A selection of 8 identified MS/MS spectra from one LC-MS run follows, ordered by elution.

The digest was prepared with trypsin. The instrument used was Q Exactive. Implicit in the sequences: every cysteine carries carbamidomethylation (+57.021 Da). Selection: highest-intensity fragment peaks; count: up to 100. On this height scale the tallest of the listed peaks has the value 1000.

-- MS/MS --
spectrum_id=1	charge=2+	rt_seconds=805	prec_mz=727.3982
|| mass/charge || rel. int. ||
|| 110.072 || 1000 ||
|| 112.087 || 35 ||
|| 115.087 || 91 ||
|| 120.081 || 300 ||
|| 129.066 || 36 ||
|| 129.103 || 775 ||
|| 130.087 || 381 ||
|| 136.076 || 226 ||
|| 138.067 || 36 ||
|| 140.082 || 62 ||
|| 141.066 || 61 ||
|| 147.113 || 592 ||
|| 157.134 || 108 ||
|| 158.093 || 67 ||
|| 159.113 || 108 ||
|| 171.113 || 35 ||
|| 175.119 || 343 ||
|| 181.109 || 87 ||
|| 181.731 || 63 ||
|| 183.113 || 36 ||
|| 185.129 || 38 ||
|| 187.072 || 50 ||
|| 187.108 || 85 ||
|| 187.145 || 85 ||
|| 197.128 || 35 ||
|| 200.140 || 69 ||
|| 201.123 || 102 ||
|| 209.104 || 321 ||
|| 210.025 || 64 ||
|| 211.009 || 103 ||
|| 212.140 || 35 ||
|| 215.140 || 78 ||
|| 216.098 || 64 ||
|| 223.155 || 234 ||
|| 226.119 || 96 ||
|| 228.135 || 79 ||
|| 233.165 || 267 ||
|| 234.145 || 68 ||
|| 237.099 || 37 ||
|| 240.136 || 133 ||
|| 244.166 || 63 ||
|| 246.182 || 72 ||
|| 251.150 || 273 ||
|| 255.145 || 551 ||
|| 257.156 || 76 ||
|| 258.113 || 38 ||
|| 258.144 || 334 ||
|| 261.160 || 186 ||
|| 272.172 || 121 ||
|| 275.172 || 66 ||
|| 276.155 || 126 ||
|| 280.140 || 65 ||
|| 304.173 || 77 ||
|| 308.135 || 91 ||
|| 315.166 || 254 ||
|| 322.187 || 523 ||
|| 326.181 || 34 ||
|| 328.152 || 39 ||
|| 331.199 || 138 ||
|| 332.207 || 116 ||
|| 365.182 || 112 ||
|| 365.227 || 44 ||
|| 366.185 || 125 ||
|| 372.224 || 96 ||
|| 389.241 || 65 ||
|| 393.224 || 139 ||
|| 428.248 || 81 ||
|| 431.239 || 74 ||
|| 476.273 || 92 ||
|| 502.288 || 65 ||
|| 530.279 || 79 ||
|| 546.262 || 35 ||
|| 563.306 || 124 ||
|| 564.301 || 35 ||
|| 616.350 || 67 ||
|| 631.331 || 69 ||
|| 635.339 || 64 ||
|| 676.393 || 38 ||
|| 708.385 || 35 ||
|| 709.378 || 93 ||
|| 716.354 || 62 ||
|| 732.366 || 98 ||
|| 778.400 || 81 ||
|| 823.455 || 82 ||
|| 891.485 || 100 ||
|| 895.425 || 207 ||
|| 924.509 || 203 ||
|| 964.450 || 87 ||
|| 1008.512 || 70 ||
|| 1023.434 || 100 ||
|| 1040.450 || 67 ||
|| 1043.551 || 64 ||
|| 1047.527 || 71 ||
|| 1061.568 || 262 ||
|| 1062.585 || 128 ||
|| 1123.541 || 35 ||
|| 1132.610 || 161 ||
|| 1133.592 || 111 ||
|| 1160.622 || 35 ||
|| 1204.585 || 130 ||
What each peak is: 147.113: y1 +K; 276.155: y2 +E; 389.241: y3 +L; 476.273: y4 +S; 563.306: y5 +S; 676.393: y6 +I; 823.455: y7 +F; 924.509: y8 +T; 1061.568: y9 +H; 1132.610: y10 +A; 635.339: y11^2+ +H; 185.129: b2 +IA; 322.187: b3 +H; 393.224: b4 +A; 530.279: b5 +H; 631.331: b6 +T; 778.400: b7 +F; 891.485: b8 +I; 129.103: y1-18; 130.087: y1-17; 258.144: y2-18; 1043.551: y9-18; 304.173: b3-18; 1047.527: b10-18; 1160.622: b11-18; 157.134: a2; 365.227: a4; 502.288: a5; 280.140: int(AHA); 110.072: H immonium; 120.081: F immonium
Sequence: IAHAHTFISSLEK
ID confidence: 90%
Other candidates: none found
Theoretical neutral mass: 1452.7725 Da

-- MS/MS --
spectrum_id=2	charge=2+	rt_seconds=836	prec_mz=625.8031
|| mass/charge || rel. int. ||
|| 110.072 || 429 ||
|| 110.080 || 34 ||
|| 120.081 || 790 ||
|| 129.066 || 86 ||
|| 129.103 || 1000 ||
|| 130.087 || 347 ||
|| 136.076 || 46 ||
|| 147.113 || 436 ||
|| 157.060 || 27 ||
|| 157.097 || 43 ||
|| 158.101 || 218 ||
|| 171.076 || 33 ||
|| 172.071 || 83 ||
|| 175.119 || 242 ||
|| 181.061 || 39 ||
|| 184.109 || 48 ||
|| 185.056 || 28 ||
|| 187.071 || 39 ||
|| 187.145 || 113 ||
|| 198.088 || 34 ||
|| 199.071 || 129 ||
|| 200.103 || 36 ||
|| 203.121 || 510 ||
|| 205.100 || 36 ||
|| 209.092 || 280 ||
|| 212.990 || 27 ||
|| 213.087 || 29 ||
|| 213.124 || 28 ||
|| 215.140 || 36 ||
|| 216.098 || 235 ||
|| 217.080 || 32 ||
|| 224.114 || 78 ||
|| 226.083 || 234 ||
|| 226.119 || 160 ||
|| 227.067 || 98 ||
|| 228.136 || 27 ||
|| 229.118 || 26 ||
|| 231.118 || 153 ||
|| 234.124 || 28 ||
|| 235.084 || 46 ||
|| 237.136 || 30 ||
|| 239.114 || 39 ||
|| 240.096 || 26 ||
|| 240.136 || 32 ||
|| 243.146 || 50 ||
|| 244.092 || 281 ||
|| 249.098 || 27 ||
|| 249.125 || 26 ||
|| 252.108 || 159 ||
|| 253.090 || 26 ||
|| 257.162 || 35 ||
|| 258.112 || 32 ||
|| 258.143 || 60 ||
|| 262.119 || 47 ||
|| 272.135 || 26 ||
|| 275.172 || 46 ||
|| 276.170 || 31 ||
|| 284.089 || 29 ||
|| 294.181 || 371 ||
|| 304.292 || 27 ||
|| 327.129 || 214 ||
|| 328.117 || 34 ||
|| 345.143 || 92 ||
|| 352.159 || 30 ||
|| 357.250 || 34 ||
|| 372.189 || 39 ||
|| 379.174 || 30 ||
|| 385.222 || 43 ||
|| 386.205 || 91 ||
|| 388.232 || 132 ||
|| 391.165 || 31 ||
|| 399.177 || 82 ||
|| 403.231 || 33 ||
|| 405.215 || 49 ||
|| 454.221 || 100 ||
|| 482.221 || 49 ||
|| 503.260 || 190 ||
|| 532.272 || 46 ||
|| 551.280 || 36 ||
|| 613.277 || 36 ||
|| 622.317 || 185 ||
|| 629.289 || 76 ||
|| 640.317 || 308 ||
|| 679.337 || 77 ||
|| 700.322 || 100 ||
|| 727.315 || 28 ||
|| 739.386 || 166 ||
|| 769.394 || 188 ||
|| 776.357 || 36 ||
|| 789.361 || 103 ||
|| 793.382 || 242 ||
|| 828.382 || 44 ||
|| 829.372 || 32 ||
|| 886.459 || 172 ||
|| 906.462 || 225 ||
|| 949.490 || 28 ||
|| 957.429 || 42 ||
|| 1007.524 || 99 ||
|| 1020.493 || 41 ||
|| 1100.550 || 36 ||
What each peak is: 147.113: y1 +K; 275.172: y2 +Q; 403.231: y3 +Q; 532.272: y4 +E; 679.337: y5 +F; 793.382: y6 +N; 906.462: y7 +I; 1007.524: y8 +T; 244.092: b2 +NE; 345.143: b3 +T; 129.103: y1-18; 130.087: y1-17; 257.162: y2-18; 258.143: y2-17; 385.222: y3-18; 386.205: y3-17; 776.357: y6-17; 226.083: b2-18; 227.067: b2-17; 327.129: b3-18; 328.117: b3-17; 216.098: a2; 120.081: F immonium
Sequence: NETINFEQQK
ID confidence: 99%
Other candidates: none found
Theoretical neutral mass: 1249.5939 Da

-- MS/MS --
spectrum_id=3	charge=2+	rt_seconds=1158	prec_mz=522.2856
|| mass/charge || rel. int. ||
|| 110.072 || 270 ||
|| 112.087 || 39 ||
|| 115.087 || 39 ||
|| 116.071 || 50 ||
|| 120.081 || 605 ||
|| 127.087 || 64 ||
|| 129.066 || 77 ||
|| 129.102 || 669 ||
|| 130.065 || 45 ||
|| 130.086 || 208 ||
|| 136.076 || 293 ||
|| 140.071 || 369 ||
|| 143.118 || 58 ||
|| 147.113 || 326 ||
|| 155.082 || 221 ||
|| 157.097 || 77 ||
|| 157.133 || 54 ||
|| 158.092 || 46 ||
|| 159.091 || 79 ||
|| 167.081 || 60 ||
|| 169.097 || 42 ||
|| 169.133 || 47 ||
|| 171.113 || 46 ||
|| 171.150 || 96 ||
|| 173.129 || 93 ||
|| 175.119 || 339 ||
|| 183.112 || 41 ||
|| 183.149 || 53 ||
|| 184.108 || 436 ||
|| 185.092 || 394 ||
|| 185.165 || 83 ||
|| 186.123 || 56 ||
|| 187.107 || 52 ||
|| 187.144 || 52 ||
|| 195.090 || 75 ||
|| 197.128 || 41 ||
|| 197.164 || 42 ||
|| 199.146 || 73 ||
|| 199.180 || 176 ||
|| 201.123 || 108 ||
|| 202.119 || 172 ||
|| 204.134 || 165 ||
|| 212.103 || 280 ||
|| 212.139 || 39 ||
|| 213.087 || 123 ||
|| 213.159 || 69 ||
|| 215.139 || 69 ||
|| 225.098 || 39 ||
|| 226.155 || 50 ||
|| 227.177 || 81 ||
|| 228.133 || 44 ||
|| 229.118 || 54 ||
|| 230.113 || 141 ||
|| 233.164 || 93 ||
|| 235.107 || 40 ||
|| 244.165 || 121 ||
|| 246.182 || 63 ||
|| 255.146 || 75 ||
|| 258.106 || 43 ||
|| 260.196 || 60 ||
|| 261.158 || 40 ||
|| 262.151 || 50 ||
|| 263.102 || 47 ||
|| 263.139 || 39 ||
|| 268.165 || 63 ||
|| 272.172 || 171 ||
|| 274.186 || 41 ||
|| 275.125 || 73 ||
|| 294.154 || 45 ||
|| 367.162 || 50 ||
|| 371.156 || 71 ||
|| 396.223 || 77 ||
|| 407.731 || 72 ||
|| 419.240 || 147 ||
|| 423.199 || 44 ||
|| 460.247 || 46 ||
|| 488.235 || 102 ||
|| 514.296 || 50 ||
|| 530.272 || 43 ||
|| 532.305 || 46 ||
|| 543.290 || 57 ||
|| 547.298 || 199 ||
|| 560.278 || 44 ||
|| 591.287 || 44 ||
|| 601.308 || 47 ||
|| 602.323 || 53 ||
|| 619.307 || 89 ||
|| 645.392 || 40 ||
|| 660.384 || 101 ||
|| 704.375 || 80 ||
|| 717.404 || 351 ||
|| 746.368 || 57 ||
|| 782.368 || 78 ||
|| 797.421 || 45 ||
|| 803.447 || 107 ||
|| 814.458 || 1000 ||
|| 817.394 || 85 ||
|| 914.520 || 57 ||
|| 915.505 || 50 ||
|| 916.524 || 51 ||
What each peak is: 175.119: y1 +R; 272.172: y2 +P; 419.240: y3 +F; 547.298: y4 +Q; 660.384: y5 +L; 717.404: y6 +G; 814.458: y7 +P; 407.731: y7^2+; 915.505: y8 +T; 230.113: b2 +QT; 158.092: y1-17; 255.146: y2-17; 530.272: y4-17; 212.103: b2-18; 213.087: b2-17; 367.162: b4-17; 202.119: a2; 268.165: int(PGL); 396.223: int(PGLQ); 543.290: int(PGLQF); 112.087: R-17 immonium; 120.081: F immonium
Sequence: QTPGLQFPR
ID confidence: 99%
Other candidates: none found
Theoretical neutral mass: 1042.5560 Da

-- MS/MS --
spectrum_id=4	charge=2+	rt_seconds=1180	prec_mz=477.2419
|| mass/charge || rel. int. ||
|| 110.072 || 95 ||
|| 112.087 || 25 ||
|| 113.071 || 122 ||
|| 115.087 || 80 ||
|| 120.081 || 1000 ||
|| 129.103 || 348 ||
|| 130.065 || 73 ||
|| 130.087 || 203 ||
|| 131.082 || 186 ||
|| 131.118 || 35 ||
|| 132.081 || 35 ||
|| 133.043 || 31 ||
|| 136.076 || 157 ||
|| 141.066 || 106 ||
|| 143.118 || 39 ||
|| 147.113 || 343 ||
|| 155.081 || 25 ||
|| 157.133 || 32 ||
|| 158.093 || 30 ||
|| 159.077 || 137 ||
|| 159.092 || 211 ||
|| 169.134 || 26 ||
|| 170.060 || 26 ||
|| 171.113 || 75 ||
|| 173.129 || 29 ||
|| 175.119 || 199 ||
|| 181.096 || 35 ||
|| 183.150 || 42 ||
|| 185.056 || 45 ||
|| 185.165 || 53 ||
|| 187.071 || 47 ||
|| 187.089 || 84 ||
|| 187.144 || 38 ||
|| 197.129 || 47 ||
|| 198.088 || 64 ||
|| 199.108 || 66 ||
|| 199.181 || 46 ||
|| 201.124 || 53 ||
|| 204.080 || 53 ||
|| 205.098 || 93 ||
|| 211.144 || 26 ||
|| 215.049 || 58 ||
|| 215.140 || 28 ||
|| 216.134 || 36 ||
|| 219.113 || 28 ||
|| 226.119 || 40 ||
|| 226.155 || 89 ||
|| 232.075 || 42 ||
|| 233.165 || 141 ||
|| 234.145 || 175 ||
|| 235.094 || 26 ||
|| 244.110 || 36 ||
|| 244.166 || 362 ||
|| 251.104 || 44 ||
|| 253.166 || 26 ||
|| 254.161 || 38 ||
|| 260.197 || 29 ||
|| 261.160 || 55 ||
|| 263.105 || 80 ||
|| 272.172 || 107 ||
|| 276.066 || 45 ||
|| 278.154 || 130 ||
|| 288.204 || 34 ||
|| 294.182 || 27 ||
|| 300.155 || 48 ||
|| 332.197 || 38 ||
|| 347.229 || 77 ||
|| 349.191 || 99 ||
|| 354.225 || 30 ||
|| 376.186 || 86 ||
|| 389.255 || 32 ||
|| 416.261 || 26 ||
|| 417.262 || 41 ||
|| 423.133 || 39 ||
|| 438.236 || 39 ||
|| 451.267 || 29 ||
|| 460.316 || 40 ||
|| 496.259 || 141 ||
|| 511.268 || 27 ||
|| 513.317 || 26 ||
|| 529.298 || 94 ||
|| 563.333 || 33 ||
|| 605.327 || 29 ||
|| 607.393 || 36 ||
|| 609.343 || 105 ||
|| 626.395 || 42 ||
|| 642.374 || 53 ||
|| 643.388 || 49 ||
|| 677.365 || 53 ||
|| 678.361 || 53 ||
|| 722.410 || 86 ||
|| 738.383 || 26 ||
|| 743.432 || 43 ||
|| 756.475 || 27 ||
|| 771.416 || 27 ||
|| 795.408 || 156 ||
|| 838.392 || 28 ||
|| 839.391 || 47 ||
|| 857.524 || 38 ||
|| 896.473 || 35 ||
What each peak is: 147.113: y1 +K; 234.145: y2 +S; 347.229: y3 +L; 460.316: y4 +L; 722.410: y6 +DF; 232.075: b2 +AC; 129.103: y1-18; 130.087: y1-17; 216.134: y2-18; 204.080: a2; 376.186: int(DFL); 423.133: int(CDF); 120.081: F immonium; 133.043: C(cam) immonium
Sequence: ACDFLLSK
ID confidence: 99%
Other candidates: none found
Theoretical neutral mass: 952.4688 Da

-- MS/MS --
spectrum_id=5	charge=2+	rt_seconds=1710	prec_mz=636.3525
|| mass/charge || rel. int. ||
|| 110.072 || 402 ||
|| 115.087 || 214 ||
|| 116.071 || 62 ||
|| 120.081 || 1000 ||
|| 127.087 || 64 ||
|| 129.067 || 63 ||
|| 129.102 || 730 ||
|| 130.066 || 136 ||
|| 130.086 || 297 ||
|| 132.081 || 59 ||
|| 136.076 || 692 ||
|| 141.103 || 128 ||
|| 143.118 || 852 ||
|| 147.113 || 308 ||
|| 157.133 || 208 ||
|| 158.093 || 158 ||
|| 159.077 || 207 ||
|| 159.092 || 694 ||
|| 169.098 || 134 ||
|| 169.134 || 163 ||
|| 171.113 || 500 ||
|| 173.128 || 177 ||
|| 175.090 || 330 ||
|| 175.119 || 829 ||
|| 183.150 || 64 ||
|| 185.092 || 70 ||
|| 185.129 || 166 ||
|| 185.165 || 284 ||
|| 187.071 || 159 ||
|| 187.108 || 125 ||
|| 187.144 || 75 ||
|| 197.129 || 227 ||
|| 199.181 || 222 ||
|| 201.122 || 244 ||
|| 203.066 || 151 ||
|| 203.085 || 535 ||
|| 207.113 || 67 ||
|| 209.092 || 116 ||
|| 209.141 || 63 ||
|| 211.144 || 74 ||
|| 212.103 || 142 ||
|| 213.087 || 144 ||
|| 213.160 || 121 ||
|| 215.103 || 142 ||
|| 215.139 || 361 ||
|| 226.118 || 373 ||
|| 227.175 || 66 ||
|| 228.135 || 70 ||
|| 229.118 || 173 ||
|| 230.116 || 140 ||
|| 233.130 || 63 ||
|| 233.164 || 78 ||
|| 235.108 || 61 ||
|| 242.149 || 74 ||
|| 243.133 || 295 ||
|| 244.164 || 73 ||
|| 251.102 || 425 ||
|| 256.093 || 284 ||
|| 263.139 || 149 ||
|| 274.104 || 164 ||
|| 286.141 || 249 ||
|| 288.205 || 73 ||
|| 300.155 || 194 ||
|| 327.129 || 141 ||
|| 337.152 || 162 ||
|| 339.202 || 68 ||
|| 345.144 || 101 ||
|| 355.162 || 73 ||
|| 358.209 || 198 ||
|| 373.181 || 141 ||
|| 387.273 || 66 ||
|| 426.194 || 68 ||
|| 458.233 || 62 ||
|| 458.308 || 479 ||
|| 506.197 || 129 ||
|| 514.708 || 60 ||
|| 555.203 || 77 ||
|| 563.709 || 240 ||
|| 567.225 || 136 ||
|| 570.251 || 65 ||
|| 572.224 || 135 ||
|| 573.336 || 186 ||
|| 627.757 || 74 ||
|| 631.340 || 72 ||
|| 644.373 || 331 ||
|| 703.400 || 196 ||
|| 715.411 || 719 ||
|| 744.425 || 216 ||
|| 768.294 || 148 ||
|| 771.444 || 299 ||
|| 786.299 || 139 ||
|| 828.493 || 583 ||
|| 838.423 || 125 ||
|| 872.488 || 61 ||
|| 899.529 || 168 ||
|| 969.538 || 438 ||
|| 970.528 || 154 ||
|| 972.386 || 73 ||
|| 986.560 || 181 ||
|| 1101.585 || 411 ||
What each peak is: 175.119: y1 +R; 288.205: y2 +L; 458.308: y4 +LG; 573.336: y5 +D; 644.373: y6 +A; 715.411: y7 +A; 358.209: y7^2+; 828.493: y8 +L; 899.529: y9 +A; 986.560: y10 +S; 1101.585: y11 +D; 171.113: b2 +AV; 286.141: b3 +D; 158.093: y1-17; 969.538: y10-17; 355.162: b4-18; 426.194: b5-18; 143.118: a2; 256.093: int(DSA-18); 274.104: int(DSA); 300.155: int(ADL)
Sequence: AVDSALAADLGLR
ID confidence: 99%
Other candidates: none found
Theoretical neutral mass: 1270.6881 Da

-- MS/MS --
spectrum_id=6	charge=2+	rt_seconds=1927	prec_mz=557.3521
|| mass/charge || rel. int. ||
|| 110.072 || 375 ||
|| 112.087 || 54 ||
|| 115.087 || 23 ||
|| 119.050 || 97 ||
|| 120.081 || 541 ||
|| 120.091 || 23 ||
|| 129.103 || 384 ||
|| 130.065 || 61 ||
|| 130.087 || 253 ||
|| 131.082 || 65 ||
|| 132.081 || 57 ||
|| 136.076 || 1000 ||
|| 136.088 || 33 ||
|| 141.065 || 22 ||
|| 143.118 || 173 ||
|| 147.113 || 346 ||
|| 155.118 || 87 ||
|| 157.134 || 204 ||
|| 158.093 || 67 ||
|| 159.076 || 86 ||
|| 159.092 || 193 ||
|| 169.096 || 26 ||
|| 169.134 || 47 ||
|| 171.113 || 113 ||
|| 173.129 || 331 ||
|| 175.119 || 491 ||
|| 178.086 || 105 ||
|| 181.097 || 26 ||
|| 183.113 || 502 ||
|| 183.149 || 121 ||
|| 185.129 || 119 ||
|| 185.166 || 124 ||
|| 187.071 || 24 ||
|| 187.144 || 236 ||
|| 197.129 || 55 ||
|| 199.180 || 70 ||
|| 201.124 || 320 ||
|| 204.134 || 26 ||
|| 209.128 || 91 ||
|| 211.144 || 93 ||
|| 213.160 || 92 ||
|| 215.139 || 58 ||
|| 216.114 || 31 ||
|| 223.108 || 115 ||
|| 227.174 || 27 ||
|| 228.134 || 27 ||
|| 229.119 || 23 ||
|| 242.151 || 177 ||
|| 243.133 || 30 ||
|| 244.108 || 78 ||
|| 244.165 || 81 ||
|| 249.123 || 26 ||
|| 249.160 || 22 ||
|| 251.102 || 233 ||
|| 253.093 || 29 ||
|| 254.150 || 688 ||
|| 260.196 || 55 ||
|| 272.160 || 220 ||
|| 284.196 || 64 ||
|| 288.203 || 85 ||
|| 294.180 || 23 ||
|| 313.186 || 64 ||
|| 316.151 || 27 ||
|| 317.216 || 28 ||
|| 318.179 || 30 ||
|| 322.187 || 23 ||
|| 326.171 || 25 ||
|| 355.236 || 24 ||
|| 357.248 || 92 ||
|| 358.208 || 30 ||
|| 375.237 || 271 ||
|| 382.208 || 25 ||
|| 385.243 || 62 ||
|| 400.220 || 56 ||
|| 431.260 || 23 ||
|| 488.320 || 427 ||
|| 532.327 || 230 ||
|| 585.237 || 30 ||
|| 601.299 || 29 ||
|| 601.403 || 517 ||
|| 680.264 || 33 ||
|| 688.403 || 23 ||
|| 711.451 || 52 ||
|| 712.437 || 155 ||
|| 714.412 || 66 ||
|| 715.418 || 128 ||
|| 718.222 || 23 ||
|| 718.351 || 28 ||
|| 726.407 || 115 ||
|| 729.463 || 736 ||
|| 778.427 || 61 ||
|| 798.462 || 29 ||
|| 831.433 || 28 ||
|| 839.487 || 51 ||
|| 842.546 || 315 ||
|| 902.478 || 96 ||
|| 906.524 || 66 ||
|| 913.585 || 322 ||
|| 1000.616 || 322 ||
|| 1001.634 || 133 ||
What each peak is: 175.119: y1 +R; 288.203: y2 +L; 375.237: y3 +S; 488.320: y4 +L; 601.403: y5 +I; 729.463: y6 +Q; 842.546: y7 +L; 913.585: y8 +A; 1000.616: y9 +S; 201.124: b2 +LS; 272.160: b3 +A; 385.243: b4 +L; 158.093: y1-17; 358.208: y3-17; 711.451: y6-18; 712.437: y6-17; 183.113: b2-18; 254.150: b3-18; 173.129: a2; 244.165: a3; 357.248: a4; 131.082: int(SA-28); 141.065: int(SA-18); 157.134: int(AL-28); 159.076: int(SA); 185.129: int(AL); 199.180: int(IL-28); 227.174: int(IL); 242.151: int(LQ); 313.186: int(ALQ); 355.236: int(LQI); 400.220: int(SALQ); 112.087: R-17 immonium
Sequence: LSALQILSLR
ID confidence: 99%
Other candidates: none found
Theoretical neutral mass: 1112.6917 Da

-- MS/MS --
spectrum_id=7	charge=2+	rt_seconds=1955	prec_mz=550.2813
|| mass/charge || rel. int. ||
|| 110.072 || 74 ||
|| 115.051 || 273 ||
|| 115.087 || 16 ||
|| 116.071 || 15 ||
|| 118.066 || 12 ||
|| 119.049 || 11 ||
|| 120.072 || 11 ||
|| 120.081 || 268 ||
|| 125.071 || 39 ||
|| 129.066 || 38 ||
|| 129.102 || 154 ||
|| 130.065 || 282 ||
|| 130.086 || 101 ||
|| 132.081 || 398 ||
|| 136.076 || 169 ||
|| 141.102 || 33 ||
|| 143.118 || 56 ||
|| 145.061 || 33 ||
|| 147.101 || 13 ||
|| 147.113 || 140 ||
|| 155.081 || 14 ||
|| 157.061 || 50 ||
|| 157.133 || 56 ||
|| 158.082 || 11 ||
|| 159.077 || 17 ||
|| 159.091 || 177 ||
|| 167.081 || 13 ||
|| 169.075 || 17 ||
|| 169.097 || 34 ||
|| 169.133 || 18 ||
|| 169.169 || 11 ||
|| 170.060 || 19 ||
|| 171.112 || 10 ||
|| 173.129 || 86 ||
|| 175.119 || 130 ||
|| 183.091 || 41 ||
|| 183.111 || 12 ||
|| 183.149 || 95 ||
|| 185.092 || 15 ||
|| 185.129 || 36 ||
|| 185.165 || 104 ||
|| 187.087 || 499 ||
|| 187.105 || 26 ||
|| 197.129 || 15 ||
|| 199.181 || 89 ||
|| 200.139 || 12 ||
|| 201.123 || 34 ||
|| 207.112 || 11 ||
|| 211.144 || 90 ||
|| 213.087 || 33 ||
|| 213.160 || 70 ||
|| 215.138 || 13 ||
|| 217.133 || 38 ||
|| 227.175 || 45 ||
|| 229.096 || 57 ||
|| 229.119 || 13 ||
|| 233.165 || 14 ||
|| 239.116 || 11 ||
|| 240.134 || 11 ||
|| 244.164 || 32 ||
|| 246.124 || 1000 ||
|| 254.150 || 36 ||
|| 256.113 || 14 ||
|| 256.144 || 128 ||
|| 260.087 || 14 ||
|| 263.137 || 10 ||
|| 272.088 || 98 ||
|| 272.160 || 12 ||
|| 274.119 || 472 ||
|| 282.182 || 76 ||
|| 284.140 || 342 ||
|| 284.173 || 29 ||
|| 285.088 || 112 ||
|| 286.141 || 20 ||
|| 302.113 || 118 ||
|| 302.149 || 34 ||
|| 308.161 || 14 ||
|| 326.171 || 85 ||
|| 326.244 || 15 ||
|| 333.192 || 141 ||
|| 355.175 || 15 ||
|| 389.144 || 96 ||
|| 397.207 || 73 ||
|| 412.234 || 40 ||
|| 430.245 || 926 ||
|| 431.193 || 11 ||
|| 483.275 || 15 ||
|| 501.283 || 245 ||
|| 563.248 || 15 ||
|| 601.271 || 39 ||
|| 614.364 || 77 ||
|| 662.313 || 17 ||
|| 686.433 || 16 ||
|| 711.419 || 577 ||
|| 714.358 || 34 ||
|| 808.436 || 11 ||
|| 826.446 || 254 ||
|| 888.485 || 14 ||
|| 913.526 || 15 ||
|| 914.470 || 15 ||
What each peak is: 147.113: y1 +K; 333.192: y2 +W; 430.245: y3 +P; 501.283: y4 +A; 614.364: y5 +L; 711.419: y6 +P; 826.446: y7 +D; 274.119: b2 +SW; 389.144: b3 +D; 129.102: y1-18; 130.086: y1-17; 412.234: y3-18; 483.275: y4-18; 808.436: y7-18; 246.124: a2; 141.102: int(AP-28); 157.133: int(LA-28); 169.097: int(AP); 183.149: int(PL-28); 185.092: int(DP-28); 185.129: int(LA); 211.144: int(PL); 213.087: int(DP); 256.144: int(PW-28); 282.182: int(PLA); 284.140: int(PW); 302.113: int(WD); 326.171: int(DPL); 355.175: int(APW); 397.207: int(DPLA); 159.091: W immonium
Sequence: SWDPLAPWK
ID confidence: 99%
Other candidates: none found
Theoretical neutral mass: 1098.5498 Da
Probable second peptide in the scan: VLLLVWDDK/2 at m/z 550.82, with 213.160: b2; 326.244: b3; 563.248: y4; 662.313: y5; 888.485: y7

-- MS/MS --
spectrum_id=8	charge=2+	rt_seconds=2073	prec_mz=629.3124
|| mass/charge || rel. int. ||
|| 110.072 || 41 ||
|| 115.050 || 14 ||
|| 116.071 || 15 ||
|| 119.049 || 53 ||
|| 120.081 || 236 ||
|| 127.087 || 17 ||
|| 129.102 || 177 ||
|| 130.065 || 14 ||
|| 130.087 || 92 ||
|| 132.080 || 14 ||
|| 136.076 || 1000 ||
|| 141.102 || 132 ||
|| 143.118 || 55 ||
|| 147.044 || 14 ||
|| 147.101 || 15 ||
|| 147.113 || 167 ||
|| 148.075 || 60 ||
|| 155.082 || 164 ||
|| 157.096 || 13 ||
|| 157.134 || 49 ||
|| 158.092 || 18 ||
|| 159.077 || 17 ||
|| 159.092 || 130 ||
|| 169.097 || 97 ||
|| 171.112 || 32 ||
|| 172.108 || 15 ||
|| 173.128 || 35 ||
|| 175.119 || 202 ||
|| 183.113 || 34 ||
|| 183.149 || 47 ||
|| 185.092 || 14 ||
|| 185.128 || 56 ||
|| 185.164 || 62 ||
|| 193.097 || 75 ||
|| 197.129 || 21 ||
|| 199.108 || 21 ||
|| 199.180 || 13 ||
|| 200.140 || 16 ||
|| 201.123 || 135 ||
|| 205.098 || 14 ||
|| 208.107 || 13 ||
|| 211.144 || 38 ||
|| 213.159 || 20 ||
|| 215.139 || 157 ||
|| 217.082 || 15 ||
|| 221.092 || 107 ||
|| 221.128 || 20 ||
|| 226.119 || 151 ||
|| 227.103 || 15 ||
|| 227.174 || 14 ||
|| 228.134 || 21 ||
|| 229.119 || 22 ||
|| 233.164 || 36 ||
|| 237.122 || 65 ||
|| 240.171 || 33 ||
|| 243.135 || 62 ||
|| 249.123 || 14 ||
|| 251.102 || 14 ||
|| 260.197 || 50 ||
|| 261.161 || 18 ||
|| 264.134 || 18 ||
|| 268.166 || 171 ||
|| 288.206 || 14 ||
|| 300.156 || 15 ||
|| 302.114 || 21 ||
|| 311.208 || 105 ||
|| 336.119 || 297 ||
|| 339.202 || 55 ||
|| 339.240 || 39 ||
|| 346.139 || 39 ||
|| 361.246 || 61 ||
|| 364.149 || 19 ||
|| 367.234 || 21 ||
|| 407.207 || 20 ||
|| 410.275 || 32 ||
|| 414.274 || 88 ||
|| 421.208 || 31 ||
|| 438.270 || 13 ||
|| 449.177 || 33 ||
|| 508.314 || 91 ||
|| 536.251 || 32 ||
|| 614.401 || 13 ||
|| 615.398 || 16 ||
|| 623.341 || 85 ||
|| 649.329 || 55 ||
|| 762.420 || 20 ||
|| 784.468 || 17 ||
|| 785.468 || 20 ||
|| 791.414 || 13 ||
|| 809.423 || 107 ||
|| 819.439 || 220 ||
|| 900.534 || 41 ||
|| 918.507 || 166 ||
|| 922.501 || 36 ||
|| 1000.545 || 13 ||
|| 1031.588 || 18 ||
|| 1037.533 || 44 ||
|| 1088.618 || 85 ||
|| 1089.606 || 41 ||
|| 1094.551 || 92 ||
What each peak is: 147.113: y1 +K; 260.197: y2 +L; 361.246: y3 +T; 508.314: y4 +F; 623.341: y5 +D; 809.423: y6 +W; 922.501: y7 +L; 1037.533: y8 +D; 1094.551: y9 +G; 221.092: b2 +YG; 336.119: b3 +D; 129.102: y1-18; 130.087: y1-17; 791.414: y6-18; 193.097: a2; 197.129: int(TL-18); 201.123: int(DL-28); 215.139: int(TL); 221.128: int(FT-28); 229.119: int(DL); 249.123: int(FT); 302.114: int(WD); 346.139: int(DFT-18); 364.149: int(DFT); 120.081: F immonium; 136.076: Y immonium; 159.092: W immonium
Sequence: YGDLWDFTLK
ID confidence: 99%
Other candidates: none found
Theoretical neutral mass: 1256.6077 Da